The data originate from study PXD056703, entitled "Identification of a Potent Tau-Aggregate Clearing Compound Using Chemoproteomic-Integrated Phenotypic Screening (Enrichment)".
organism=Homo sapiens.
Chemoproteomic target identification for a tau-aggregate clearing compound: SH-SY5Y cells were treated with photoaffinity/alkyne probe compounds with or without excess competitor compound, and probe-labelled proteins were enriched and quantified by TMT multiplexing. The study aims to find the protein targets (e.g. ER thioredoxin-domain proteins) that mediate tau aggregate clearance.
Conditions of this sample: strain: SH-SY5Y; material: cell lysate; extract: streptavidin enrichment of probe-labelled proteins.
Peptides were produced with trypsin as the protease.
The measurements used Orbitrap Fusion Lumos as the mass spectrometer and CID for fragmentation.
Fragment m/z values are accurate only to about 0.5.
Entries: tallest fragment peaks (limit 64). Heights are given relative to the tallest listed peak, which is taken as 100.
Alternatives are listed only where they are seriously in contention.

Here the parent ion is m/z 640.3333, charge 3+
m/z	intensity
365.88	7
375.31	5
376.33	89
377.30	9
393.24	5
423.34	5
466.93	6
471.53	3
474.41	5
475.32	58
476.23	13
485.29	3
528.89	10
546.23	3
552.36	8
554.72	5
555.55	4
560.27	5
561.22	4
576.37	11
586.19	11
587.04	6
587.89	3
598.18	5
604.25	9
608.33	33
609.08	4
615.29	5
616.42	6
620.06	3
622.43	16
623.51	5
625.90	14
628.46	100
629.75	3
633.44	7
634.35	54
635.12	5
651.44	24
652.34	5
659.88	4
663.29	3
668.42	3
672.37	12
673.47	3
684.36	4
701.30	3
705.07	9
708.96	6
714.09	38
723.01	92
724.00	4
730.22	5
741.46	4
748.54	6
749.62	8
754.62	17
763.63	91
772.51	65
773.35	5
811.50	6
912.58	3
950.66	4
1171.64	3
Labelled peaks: y1+ +K[+229.1629] 376.33, y2+ +V 475.32, y3+ +T 576.37, y5+ +DG 748.54, y7+ +SD 950.66, y11++ 684.36, b5+ 552.36, b6+ +V 651.44, b7+ +C[+57.0215] 811.50, b8+ +T 912.58, b9++ +G 485.29, b10++ +S 528.89, b11+ +D 1171.64, b11++ 586.19, b13++ +DG 672.37, b14++ +T 723.01, b15++ +V 772.51, y4-NH3+ 616.42, y10-H2O++ 625.90, b14-H2O++ 714.09, b15-H2O++ 763.63, y1+ iso1 377.30, y2+ iso1 476.23, b6+ iso1 652.34
Candidate peptides:
* RGPQLVC[+57.0215]TGSDDGTVK[+229.1629] (0.99)
Chemical formula: C76[13C]4H136N23[15N]O28S
Monoisotopic mass: 1917.9781 Da
Precursor mass error: -0.0 ppm
Share of listed intensity explained: 60%
Bond coverage: 10 of 15
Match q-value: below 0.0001
Observed mass: 1917.978 Da
Stretches of unproven order: R1-L5, D12-G13